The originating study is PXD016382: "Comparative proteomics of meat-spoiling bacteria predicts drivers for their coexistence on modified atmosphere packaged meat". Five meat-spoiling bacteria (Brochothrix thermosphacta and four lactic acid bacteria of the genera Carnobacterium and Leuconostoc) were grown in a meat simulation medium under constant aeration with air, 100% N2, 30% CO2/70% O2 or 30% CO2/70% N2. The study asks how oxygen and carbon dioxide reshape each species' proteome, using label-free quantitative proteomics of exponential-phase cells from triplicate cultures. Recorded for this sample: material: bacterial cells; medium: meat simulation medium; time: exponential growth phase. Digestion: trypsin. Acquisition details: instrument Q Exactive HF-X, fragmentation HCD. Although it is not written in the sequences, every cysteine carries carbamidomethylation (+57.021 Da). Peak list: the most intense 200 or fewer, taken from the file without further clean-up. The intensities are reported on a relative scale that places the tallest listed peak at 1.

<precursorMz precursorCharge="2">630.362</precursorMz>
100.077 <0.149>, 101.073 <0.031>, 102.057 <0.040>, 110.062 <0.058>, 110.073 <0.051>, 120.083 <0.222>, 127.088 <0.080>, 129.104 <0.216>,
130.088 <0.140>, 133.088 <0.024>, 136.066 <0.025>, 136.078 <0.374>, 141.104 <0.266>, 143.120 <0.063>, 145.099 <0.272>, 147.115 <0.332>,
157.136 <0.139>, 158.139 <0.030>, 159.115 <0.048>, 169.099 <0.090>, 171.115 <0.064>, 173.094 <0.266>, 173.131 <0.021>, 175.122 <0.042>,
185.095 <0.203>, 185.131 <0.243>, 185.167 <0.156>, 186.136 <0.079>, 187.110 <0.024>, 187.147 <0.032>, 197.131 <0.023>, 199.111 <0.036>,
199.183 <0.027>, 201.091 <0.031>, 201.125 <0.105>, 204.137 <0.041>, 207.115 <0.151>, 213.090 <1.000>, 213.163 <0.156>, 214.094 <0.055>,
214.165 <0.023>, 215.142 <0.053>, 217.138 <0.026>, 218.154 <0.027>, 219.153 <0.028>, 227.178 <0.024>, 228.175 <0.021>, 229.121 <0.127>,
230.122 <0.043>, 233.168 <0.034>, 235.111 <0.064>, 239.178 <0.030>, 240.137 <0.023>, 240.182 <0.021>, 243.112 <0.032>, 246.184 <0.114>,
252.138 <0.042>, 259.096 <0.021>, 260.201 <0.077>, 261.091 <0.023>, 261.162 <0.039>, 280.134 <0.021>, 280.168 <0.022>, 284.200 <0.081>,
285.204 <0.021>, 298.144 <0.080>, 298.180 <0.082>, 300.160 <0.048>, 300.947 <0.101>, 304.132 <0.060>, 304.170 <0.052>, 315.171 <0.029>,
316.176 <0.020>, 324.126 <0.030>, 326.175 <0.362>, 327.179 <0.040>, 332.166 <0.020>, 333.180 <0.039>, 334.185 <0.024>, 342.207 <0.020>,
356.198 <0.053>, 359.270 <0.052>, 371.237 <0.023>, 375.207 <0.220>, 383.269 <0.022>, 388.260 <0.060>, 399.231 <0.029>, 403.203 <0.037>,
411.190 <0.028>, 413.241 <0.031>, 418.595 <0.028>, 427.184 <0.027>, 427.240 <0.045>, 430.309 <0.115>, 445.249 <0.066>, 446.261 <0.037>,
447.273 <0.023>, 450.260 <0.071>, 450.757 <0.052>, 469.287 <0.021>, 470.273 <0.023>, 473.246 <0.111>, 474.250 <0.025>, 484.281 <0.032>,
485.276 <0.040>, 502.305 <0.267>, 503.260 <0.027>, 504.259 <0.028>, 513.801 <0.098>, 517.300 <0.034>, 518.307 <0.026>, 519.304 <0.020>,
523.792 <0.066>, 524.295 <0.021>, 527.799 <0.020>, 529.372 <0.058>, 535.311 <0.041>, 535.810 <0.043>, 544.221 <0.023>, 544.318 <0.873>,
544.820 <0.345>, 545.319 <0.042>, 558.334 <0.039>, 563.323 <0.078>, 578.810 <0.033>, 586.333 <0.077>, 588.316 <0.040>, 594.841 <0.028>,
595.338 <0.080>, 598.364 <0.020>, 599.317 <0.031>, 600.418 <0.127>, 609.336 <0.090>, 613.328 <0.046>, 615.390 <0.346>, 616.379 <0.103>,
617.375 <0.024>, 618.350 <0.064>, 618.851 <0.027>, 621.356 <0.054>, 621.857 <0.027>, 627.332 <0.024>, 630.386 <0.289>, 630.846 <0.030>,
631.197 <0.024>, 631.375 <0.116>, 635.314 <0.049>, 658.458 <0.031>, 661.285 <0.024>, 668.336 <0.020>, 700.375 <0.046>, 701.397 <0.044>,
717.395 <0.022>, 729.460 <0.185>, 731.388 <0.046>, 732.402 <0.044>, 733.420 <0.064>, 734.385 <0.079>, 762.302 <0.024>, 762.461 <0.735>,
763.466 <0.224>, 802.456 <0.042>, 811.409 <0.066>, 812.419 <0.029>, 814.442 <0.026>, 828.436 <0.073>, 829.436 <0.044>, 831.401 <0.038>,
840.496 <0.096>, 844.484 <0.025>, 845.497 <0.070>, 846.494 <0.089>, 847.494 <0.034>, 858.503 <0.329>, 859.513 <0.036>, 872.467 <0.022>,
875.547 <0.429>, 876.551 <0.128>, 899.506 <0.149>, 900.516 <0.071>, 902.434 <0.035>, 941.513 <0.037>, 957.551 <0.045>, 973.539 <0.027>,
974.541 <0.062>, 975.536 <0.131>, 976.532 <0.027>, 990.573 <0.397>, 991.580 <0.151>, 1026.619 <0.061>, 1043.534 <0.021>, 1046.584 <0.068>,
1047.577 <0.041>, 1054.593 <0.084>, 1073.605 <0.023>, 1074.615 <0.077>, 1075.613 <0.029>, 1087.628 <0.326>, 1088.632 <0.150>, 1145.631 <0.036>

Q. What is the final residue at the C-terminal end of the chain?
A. K, that is, lysine.

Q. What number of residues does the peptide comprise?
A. Length: 11 residues.

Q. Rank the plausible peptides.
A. {"ATPDIFLNQIK": "confident, 99%"}

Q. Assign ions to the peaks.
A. 544.32 [y9++]; 762.46 [y6]; 875.55 [y7]; 990.57 [y8]; 326.18 [int PDI]; 615.39 [y5]; 544.82 [y9++ M+1]; 147.12 [y1]; 1087.63 [y9]; 145.10 [a2]; 502.31 [y4]; 173.09 [b2]; 763.47 [y6 M+1]; 120.08 [Imm-F]; 375.21 [int FLN]; 129.10 [y1-H2O]; 991.58 [y8 M+1]; 1088.63 [y9 M+1]; 130.09 [y1-NH3]; 876.55 [y7 M+1]; 473.25 [int PDIF]; 586.33 [y10-NH3++]; 260.20 [y2]; 388.26 [y3]; 621.36 [parent-H2O++]; 356.20 [int LNQ]; 700.38 [int PDIFLN]; 535.81 [y9-NH3++]; 545.32 [y9++ M+2]; 252.14 [b3-H2O]; 535.31 [y9-H2O++]; 485.28 [y4-NH3]; 327.18 [int PDI M+1]; 101.07 [Imm-Q]; 594.84 [y10++]; 621.86 [parent-H2O++ M+1]; 474.25 [int PDIF M+1]; 371.24 [y3-NH3]; 872.47 [b8]; 469.29 [int LNQI]; 598.36 [y5-NH3]
Likely interfering peptide: LAVELDVAIEGK (2+, m/z 628.86): 185.13 [b2]; 204.14 [y2]; 284.20 [b3]; 333.18 [y3]; 413.24 [b4]; 844.48 [y8]; 973.54 [y9]